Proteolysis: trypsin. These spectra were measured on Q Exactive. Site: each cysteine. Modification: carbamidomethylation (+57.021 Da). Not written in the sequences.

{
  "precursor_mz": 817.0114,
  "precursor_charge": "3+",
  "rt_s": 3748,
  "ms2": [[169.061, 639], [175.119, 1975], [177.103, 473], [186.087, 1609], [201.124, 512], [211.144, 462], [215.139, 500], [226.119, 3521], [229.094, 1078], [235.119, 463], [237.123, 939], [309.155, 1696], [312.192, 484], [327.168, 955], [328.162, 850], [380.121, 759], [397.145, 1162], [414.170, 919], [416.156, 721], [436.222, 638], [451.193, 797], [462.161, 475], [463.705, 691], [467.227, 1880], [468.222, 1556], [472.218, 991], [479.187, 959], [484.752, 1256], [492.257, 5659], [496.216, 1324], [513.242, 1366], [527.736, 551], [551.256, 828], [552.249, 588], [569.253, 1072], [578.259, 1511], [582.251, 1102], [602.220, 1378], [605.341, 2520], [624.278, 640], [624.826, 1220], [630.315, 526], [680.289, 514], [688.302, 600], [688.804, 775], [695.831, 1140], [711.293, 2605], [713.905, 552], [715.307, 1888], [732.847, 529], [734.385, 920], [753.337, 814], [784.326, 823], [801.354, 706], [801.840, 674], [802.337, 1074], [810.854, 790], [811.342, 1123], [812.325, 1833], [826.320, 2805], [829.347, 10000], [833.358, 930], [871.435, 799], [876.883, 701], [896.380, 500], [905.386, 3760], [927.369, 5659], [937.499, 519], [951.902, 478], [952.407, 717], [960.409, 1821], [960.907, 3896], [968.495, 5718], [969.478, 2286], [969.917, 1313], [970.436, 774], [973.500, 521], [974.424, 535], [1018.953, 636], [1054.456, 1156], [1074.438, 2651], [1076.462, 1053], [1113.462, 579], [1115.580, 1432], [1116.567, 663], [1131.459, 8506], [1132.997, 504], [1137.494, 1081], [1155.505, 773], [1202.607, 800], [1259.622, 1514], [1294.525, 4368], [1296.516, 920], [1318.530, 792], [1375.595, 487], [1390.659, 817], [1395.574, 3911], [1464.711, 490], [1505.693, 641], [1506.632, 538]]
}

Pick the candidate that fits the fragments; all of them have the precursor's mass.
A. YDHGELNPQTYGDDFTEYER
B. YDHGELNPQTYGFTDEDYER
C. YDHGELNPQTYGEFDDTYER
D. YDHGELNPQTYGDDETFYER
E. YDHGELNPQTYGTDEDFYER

Select B (YDHGELNPQTYGFTDEDYER). Matched fragment ions of the b and y series: 19 for A, 22 for B, 18 for C, 18 for D and 18 for E.

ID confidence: 0.99
Peak identities:
829.347 → b7
1131.459 → y9
927.369 → y7
1294.525 → y10
1395.574 → y11
226.119 → PQ internal
826.320 → y6
1074.438 → y8
711.293 → y5
175.119 → y1
715.307 → b6
467.227 → y3
812.325 → b7-NH3
309.155 → PQT-H2O internal
578.259 → b10²⁺
602.220 → b5
1054.456 → b9
811.342 → precursor-NH3³⁺
582.251 → y4
1137.494 → b10-H2O
802.337 → y13-NH3²⁺
569.253 → b10-H2O²⁺
327.168 → PQT internal
810.854 → y13²⁺
688.804 → b12²⁺+i
1155.505 → b10
416.156 → b3
801.354 → a7
463.705 → b8²⁺
801.840 → y13-H2O²⁺
688.302 → b12²⁺
1113.462 → y9-H2O
527.736 → b9²⁺
1375.595 → b12